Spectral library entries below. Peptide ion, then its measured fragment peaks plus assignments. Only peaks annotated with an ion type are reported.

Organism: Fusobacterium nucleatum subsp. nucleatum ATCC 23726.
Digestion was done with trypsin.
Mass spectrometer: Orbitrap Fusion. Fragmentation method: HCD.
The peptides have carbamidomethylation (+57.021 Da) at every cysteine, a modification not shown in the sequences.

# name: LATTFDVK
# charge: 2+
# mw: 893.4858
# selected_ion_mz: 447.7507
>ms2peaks
ion 120.081: 48 "Imm-F"
ion 129.102: 100 "y1-H2O"
ion 130.086: 42 "y1-NH3"
ion 147.113: 68 "y1"
ion 157.134: 56 "a2"
ion 185.129: 26 "b2"
ion 228.171: 7 "y2-H2O"
ion 246.182: 57 "y2"
ion 361.209: 14 "y3"
ion 364.151: 24 "int. TFD"
ion 465.199: 21 "int. TTFD"
ion 508.277: 16 "y4"
ion 609.321: 8 "y5"
ion 710.373: 16 "y6"
ion 763.399: 6 "y7-H2O"
ion 781.410: 11 "y7"
//
P(correct): 0.99

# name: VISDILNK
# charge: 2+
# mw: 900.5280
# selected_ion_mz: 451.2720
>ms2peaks
ion 129.103: 68 "y1-H2O"
ion 130.087: 25 "y1-NH3"
ion 147.113: 58 "y1"
ion 185.165: 100 "a2"
ion 213.160: 13 "b2"
ion 244.130: 16 "y2-NH3"
ion 261.157: 51 "y2"
ion 298.140: 6 "int. ISD-H2O"
ion 316.151: 54 "int. ISD"
ion 357.214: 5 "y3-NH3"
ion 374.241: 19 "y3"
ion 397.211: 8 "b4-H2O"
ion 429.236: 8 "int. ISDI"
ion 487.325: 10 "y4"
ion 689.385: 20 "y6"
//
P(correct): 0.99

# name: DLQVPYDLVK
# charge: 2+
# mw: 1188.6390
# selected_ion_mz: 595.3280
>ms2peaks
ion 129.102: 10 "y1-H2O"
ion 130.086: 5 "y1-NH3"
ion 136.076: 14 "Imm-Y"
ion 147.113: 12 "y1"
ion 197.129: 5 "int. VP"
ion 200.140: 14 "int. QV-CO"
ion 201.124: 100 "a2"
ion 211.108: 4 "b2-H2O"
ion 228.135: 11 "int. QV"
ion 229.119: 38 "b2"
ion 233.129: 8 "int. PY-CO"
ion 242.151: 4 "int. LQ"
ion 246.182: 6 "y2"
ion 261.124: 7 "int. PY"
ion 310.177: 3 "y5-H2O 2+"
ion 339.167: 4 "b3-H2O"
ion 357.178: 26 "b3"
ion 359.266: 9 "y3"
ion 367.709: 7 "y6 2+"
ion 376.151: 74 "int. PYD"
ion 392.183: 4 "int. YDL"
ion 456.247: 2 "b4"
ion 474.294: 10 "y4"
ion 475.220: 6 "int. VPYD"
ion 489.236: 42 "int. PYDL"
ion 588.305: 18 "int. PYDLV"
ion 637.357: 6 "y5"
ion 734.410: 55 "y6"
ion 833.479: 13 "y7"
ion 944.512: 4 "y8-NH3"
//
P(correct): 0.99